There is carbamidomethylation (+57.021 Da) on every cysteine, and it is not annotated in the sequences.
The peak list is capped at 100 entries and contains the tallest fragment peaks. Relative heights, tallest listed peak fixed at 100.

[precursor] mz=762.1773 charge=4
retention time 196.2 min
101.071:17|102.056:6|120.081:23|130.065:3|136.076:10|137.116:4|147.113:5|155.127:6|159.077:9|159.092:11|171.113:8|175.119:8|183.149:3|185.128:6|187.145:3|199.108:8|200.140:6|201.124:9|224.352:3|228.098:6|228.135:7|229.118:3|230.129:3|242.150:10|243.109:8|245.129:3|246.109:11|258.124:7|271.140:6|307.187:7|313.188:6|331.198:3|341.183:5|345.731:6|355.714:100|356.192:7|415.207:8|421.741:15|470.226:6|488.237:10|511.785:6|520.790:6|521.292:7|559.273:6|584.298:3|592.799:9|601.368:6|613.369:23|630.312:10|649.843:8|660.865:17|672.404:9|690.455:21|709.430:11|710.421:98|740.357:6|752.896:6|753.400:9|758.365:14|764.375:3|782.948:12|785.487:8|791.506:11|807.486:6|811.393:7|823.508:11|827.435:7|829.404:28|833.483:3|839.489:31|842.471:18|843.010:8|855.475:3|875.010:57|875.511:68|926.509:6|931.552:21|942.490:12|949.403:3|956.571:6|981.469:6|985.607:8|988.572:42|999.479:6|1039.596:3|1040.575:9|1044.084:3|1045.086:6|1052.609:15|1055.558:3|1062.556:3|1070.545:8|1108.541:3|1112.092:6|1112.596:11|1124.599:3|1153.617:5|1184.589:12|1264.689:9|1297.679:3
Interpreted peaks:
mz,ion
175.119,y1 +R
613.369,y5
307.187,y5^2
710.421,y6 +P
355.714,y6^2
823.508,y7 +I
709.430,y12^2
782.948,y13^2 +M[Oxidation]
839.489,y14^2 +L
875.010,y15^2 +A
931.552,y16^2 +L
988.572,y17^2 +N
1052.609,y18^2 +Q
159.077,b2 +TG
246.109,b3 +S
488.237,b5 +LE
559.273,b6 +A
630.312,b7 +A
758.365,b8 +Q
829.404,b9 +A
942.490,b10 +L
1070.545,b11 +Q
1184.589,b12 +N
1297.679,b13 +L
1062.556,b20^2
1112.092,b21^2 +V
807.486,y14-CH4SO^2
843.010,y15-CH4SO^2
956.571,y17-CH4SO^2
1044.084,y18-NH3^2
228.098,b3-H2O
341.183,b4-H2O
470.226,b5-H2O
740.357,b8-H2O
811.393,b9-H2O
185.128,internal AL
200.140,internal NL-CO
201.124,internal SL
228.135,internal NL
242.150,internal LQ
243.109,internal QN
271.140,internal AAQ
313.188,internal QAL
356.192,internal LQN
101.071,Q immonium
102.056,E immonium
875.511,y15^2 isotope
1112.596,b21^2 isotope
Call: TGSLEAAQALQNLALM[Oxidation]RPELVIPPVLER
Certainty: confident, 99%
Theoretical neutral mass: 3044.6692 Da
Precursor error: +3.6 ppm

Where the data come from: The sample was obtained from Homo sapiens. Experimental condition: material: cells; strain: 143B.TK- and its rho0 derivative (mixed); method: SILAC labelling, Q Exactive; silac mix: rho0 cells versus parental 143B.TK- cells. Proteins were cut into peptides with trypsin. Peptide fragmentation: HCD.